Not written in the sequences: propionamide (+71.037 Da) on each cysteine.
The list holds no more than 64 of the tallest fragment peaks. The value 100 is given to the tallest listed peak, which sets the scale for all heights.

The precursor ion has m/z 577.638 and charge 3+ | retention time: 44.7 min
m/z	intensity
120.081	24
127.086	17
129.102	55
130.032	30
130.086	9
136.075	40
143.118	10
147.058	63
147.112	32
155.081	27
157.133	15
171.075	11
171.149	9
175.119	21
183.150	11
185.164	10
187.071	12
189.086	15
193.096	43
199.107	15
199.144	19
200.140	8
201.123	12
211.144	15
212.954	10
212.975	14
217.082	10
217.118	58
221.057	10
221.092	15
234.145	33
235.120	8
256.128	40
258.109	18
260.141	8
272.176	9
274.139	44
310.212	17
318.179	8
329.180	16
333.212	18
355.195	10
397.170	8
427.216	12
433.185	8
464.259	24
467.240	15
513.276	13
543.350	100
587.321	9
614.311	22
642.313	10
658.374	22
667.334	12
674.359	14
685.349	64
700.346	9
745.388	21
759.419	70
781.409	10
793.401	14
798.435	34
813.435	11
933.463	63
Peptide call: AKEVGEALCTDPLVSK (high)
Calculated mass: 1729.8920 Da
Bond coverage: 11 of 15
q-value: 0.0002
Precursor neutral mass: 1729.892 Da
Residues the ladder does not order: A1-K2, V4-E6, P12-L13
Assignments:
120.081	24	none
127.086	17	none
129.102	55	y1-H2O
130.032	30	none
130.086	9	y1-NH3
136.075	40	none
143.118	10	none
147.058	63	none
147.112	32	y1
155.081	27	none
157.133	15	none
171.075	11	none
171.149	9	none
175.119	21	none
183.150	11	internal-PL-CO
185.164	10	none
187.071	12	internal-GE
189.086	15	internal-TD-CO
193.096	43	none
199.107	15	none
199.144	19	none
200.140	8	b2
201.123	12	none
211.144	15	internal-PL
212.954	10	none
212.975	14	none
217.082	10	internal-TD
217.118	58	y2-NH3
221.057	10	none
221.092	15	none
234.145	33	y2
235.120	8	none
256.128	40	none
258.109	18	internal-GEA
260.141	8	none
272.176	9	y5²⁺
274.139	44	none
310.212	17	internal-PLV
318.179	8	none
329.180	16	b3
333.212	18	y3
355.195	10	none
397.170	8	none
427.216	12	internal-TDPL
433.185	8	none
464.259	24	none
467.240	15	y8²⁺
513.276	13	none
543.350	100	y5
587.321	9	none
614.311	22	b6
642.313	10	none
658.374	22	y6
667.334	12	b7-H2O
674.359	14	none
685.349	64	b7
700.346	9	none
745.388	21	none
759.419	70	y7
781.409	10	b8-NH3
793.401	14	none
798.435	34	b8
813.435	11	none
933.463	63	y8

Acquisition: In terms of species, the sample is from Bos taurus. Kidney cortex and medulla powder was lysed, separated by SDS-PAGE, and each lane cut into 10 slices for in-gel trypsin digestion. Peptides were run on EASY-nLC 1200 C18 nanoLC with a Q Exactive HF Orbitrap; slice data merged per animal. The sample: strain: German Holstein; material: kidney cortex and medulla; medium: total mixed ration, 15% crude protein. The proteins had been digested by trypsin. Recorded on Q Exactive HF.